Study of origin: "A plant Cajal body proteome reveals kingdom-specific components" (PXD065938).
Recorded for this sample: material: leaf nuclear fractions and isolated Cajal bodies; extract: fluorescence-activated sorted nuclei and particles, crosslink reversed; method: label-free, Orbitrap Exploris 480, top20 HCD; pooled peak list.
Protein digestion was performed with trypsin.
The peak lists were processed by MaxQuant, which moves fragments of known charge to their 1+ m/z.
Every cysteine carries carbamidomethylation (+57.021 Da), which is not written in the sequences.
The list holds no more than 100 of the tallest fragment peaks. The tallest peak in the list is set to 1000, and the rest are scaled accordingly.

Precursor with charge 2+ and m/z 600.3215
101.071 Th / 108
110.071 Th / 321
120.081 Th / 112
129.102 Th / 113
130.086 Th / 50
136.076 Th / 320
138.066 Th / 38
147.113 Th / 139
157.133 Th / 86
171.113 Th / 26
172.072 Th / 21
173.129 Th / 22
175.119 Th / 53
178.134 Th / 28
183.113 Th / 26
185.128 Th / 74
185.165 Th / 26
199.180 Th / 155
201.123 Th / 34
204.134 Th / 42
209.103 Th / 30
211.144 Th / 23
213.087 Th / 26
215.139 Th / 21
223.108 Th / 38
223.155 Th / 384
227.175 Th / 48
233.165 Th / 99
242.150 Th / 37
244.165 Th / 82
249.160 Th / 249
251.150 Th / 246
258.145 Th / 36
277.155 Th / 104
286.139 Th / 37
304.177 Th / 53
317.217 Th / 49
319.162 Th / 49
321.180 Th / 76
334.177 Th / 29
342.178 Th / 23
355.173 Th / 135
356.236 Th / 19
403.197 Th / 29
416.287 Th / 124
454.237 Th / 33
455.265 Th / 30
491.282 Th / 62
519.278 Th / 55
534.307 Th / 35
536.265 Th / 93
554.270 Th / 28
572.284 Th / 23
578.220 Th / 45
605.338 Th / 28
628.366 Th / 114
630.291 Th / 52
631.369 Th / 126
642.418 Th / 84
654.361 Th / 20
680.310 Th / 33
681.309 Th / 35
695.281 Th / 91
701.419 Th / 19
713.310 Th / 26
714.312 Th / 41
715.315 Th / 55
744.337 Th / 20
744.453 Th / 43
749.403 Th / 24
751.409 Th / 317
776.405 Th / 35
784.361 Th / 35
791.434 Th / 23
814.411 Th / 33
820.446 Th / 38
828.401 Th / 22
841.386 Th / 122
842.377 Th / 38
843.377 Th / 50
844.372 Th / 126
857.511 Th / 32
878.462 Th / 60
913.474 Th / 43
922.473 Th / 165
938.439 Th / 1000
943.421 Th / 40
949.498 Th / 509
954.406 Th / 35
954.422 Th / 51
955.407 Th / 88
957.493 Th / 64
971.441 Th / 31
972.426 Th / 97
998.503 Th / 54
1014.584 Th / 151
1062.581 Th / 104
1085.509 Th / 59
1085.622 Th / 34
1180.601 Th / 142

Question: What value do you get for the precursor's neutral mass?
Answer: By the relation M = (m/z − 1.00728) × 2, M is 1198.628 Da.

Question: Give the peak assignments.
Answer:
147.11	y1 +K
317.22	y3 +GL
416.29	y4 +V
628.37	y6 +PD
791.43	y7 +Y
878.46	y8 +S
949.50	y9 +A
1062.58	y10 +I
251.15	b2 +HI
572.28	b5 +ASY
784.36	b7 +PD
129.10	y1-H2O
130.09	y1-NH3
304.18	b3-H2O
554.27	b5-H2O
223.16	a2
110.07	immonium H
136.08	immonium Y

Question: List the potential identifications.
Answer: HIASYPDVGLK [99%]